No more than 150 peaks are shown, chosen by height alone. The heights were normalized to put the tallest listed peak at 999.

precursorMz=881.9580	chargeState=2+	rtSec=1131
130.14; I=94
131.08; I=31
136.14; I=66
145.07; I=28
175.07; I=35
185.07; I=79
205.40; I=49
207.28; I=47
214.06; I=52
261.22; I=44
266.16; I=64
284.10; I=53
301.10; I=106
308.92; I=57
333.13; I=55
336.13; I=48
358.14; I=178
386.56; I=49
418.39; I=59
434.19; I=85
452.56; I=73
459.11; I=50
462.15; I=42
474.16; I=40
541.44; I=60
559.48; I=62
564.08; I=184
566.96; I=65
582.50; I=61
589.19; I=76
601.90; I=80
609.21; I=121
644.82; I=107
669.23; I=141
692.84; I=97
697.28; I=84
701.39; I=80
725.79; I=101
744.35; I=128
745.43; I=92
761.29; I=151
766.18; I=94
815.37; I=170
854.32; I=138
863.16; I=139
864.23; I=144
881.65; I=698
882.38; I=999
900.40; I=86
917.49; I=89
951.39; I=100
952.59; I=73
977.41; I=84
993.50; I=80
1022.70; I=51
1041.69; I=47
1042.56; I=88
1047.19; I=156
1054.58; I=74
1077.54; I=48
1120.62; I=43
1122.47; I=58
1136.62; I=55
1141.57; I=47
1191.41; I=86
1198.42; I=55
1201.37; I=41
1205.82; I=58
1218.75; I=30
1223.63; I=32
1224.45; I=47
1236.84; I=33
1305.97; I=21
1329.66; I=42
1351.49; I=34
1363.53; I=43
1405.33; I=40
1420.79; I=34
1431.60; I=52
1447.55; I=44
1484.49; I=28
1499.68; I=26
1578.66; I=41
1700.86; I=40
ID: SPVQQSNAPIGGPATPGGK
Probability: 99%
Not ruled out: n/a
Molecular formula: C75H123N23O26
Calculated mass: 1761.9010 Da
Protein match: Transcription factor Sox-3-A (sox3-a, P55863)
Protein positions: 11-29
Species: Xenopus laevis
Neutral mass: 1761.901 Da
Annotation: b2 at 185.07; y3 at 261.22; b3 at 284.10; y4 at 358.14; y5 at 459.11; b6-H2O at 609.21; y10 at 854.32; y11 at 951.39; y11+i at 952.59; y14 at 1223.63; y15 at 1351.49; b16-H2O at 1484.49; y17 at 1578.66

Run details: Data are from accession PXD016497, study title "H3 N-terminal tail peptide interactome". Sampled organism(s): Xenopus laevis. Experimental condition: material: egg extract; extract: biotinylated H3.3 N-terminal tail peptide pull-down, streptavidin beads. The protease here was trypsin. Acquisition: HCD on Orbitrap Fusion. Low-resolution MS/MS; allow 0.5 m/z on fragment masses.